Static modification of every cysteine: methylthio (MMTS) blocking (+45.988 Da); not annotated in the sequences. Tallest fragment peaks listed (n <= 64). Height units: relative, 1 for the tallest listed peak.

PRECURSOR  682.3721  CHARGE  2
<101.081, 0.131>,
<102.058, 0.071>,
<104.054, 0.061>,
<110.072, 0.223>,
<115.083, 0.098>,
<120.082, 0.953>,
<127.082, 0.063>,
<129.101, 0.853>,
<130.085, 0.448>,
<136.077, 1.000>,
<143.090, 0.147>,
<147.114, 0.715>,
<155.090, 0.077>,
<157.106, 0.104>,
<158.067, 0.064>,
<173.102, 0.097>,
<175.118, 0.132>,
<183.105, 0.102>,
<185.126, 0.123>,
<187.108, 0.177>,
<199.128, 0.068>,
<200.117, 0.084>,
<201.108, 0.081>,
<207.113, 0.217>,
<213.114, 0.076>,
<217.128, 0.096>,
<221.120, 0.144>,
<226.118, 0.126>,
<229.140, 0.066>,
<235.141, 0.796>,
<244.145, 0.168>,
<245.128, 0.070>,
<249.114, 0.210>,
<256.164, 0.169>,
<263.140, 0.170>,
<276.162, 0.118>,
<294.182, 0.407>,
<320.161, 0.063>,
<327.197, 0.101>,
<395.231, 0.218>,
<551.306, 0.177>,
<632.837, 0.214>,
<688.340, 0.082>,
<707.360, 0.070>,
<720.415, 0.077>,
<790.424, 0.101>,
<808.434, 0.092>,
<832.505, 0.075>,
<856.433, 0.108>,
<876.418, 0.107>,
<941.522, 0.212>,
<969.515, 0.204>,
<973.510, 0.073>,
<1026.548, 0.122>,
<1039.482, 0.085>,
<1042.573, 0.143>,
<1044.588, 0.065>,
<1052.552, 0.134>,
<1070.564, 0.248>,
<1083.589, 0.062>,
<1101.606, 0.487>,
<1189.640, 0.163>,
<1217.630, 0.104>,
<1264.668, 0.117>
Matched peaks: 147.11 (y1), 294.18 (y2), 395.23 (y3), 832.51 (y7), 1044.59 (y9), 1101.61 (y10), 551.31 (y10^2), 1264.67 (y11), 632.84 (y11^2), 263.14 (b2), 320.16 (b3), 688.34 (b6), 856.43 (b8), 969.52 (b9), 1070.56 (b10), 1217.63 (b11), 129.10 (y1-H2O), 130.09 (y1-NH3), 1083.59 (y10-H2O), 245.13 (b2-H2O), 1052.55 (b10-H2O), 235.14 (a2), 941.52 (a9), 1042.57 (a10), 1189.64 (a11), 120.08 (imm F), 136.08 (imm Y)
Match: VYGPDRPAITFK
ID confidence: 99%
Mods: none
Formula: C64H98N16O17
Monoisotopic mass: 1362.7296 Da
Precursor error: +0.0 ppm
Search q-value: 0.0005
Observed mass: 1362.730 Da
Residues the ladder does not order: P4-D5, P7-A8

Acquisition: The sample derives from Solanum tuberosum. Proteolytic enzyme: trypsin. Instrument for these spectra: Q Exactive.